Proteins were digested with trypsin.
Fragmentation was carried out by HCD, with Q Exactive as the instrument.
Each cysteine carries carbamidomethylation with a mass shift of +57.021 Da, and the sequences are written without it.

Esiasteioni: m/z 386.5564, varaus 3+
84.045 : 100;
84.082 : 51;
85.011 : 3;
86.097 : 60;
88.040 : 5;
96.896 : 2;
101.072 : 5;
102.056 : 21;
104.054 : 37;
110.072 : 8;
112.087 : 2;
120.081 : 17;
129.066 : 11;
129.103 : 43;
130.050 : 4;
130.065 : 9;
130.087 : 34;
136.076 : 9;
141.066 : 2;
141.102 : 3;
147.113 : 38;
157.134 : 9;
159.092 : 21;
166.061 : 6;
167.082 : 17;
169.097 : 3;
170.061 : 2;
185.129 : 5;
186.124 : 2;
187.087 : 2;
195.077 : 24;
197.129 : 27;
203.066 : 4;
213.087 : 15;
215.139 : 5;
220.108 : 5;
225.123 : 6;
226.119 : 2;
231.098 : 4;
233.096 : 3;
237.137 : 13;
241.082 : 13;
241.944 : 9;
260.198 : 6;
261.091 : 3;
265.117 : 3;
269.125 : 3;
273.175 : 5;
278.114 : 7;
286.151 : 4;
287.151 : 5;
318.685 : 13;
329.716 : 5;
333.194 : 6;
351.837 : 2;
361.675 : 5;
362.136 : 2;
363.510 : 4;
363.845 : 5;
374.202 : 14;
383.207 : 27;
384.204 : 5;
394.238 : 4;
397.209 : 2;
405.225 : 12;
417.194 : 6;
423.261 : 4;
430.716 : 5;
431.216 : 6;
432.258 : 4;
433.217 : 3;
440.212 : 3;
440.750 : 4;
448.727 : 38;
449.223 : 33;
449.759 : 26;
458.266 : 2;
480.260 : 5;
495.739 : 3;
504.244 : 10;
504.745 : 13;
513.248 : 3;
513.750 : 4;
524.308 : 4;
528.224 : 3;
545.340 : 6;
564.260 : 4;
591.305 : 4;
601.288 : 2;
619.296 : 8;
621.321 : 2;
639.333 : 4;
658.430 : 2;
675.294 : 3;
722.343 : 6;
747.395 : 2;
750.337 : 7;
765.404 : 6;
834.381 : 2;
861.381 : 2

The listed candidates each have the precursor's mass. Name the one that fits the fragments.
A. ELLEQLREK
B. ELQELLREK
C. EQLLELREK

Selected: B, ELQELLREK. The counts of b and y ions that match are 5 for A, 8 for B and 5 for C.

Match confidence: 99%
Assignments: immonium E-H2O (84.045); immonium K-NH3 (84.082); immonium L/I (86.097); immonium Q (101.072); a1+ (102.056); immonium R-NH3 (112.087); y1-H2O+ (129.103); y1-NH3+ (130.087); y1+ (147.113); a2+ (215.139); b2-H2O+ (225.123); y4++ (273.175); y5++ (329.716); y6++ (394.238); y3+ (432.258); y7-NH3++ (449.759); y7++ (458.266); y4+ (545.340); y5+ (658.430)